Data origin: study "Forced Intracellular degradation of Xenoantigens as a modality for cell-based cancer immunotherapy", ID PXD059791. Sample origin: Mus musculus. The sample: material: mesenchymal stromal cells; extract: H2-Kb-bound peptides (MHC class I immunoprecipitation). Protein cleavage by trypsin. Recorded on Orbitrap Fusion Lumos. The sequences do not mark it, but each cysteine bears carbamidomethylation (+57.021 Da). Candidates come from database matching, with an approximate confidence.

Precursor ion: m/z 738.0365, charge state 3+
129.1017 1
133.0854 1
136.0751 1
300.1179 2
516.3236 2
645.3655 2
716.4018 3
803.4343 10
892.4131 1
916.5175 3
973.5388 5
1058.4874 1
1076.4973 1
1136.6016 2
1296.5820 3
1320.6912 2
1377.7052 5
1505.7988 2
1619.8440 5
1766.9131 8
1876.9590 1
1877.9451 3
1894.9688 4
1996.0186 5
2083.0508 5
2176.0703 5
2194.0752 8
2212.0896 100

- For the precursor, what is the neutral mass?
  Mass (neutral) 2211.088 Da, computed as (m/z − 1.00728) × 3.

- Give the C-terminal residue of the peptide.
  The residue is arginine (R).

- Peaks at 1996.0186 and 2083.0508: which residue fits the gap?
  The gap is 87.0322, which matches serine (S), residue mass 87.0320.

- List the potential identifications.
  (ac)-SSTQFNKGPSYGLSAEVKNR
Probability: 99%

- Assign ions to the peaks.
  136.08 immonium Y
300.12 b3-H2O+
516.32 y4+
645.37 y5+
716.40 y6+
803.43 y7+
892.41 b8+
916.52 y8+
973.54 y9+
1058.49 b10-H2O+
1076.50 b10+
1136.60 y10+
1296.58 b12+
1320.69 y12+
1377.71 y13+
1505.80 y14+
1619.84 y15+
1766.91 y16+
1876.96 y17-H2O+
1877.95 y17-NH3+
1894.97 y17+
1996.02 y18+
2083.05 y19+
2212.09 parent+

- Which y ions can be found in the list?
  y4, y5, y6, y7, y8, y9, y10, y12, y13, y14, y15, y16, y17, y18 and y19.